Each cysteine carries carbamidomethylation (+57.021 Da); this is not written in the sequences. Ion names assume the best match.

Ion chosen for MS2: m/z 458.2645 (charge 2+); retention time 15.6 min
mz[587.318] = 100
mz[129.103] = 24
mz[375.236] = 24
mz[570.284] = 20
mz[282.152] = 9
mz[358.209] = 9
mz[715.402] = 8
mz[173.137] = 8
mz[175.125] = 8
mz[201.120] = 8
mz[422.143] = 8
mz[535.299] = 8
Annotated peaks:
375.236  y3
587.318  y5
715.402  y6
358.209  y6++
201.120  b2
570.284  y5-NH3
Call: SLKPDSIR (good, 90%)
PTMs: none
Molecular formula: C39H70N12O13
Calculated mass: 914.5185 Da
Precursor error: -4.5 ppm
Bond coverage: 3 of 7
Protein: Aflatoxin B1 aldehyde reductase member 2 (Akr7a2, Q8CG76)
Protein positions: 121-128
Taxon: Mus musculus

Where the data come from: This sample is of Mus musculus origin. Liver and kidney membrane fractions (crude and plasma membrane), digested and analysed on a TripleTOF 5600 in information-dependent acquisition mode. Conditions of this sample: material: liver. enzyme=trypsin. Run on TripleTOF 5600.